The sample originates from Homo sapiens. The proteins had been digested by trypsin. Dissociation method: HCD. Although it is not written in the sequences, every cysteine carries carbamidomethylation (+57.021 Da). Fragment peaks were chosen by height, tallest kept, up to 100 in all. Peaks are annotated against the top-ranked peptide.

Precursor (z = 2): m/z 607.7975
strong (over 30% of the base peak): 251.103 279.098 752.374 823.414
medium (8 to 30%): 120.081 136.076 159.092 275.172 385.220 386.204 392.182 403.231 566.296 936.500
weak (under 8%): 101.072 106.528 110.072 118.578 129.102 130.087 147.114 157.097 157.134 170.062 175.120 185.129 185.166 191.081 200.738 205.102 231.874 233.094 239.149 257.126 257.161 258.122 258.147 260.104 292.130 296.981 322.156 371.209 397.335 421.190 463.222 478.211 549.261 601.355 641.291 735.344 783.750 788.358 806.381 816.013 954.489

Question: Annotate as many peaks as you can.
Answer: 101.072 (imm(Q)) | 129.102 (y1-H2O+) | 130.087 (y1-NH3+) | 136.076 (imm(Y)) | 147.114 (y1+) | 157.134 (int LA-CO) | 159.092 (imm(W)) | 185.129 (int LA) | 251.103 (a2+) | 257.126 (int QQ) | 257.161 (y2-H2O+) | 258.122 (int AW) | 258.147 (y2-NH3+) | 275.172 (y2+) | 279.098 (b2+) | 292.130 (int YQ) | 371.209 (int LAW) | 385.220 (y3-H2O+) | 386.204 (y3-NH3+) | 392.182 (b3+) | 403.231 (y3+) | 421.190 (int AWY) | 463.222 (b4+) | 478.211 (int WYQ) | 566.296 (y4+) | 735.344 (y5-NH3+) | 752.374 (y5+) | 806.381 (y6-NH3+) | 823.414 (y6+) | 936.500 (y7+)

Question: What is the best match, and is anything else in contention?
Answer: N(+0.98)YLAWYQQK - near certain, 99%